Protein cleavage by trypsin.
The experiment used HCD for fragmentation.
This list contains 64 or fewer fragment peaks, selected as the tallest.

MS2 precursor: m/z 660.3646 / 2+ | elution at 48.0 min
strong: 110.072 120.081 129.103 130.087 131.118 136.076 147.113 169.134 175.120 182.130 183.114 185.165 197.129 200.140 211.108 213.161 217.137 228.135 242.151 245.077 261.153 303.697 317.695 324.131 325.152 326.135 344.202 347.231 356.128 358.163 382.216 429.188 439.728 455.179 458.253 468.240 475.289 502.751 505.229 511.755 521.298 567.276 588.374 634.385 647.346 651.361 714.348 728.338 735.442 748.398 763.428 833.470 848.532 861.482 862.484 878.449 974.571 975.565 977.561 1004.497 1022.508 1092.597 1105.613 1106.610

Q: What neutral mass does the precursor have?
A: From (m/z − 1.00728) × 2 we get 1318.715 Da.

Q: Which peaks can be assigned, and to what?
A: 147.113: y1 +K, 347.231: y3 +SI, 475.289: y4 +Q, 588.374: y5 +I, 735.442: y6 +F, 848.532: y7 +I, 977.561: y8 +E, 1092.597: y9 +D, 228.135: b2 +QV, 129.103: y1-H2O, 130.087: y1-NH3, 211.108: b2-NH3, 325.152: b3-H2O, 326.135: b3-NH3, 455.179: b4-NH3, 567.276: b5-H2O, 714.348: b6-H2O, 200.140: a2, 651.361: parent-H2O^2+, 358.163: DEI internal, 505.229: DEIF internal, 120.081: imm. F

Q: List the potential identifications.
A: QVDEIFIQSIK
Estimated probability: 99%
Probably mixed in: LVMLLTNSASIR, 2+, precursor 659.38. Ions: 175.120: y1, 213.161: b2, 344.202: b3, 647.346: y6, 748.398: y7, 861.482: y8, 974.571: y9, 1105.613: y10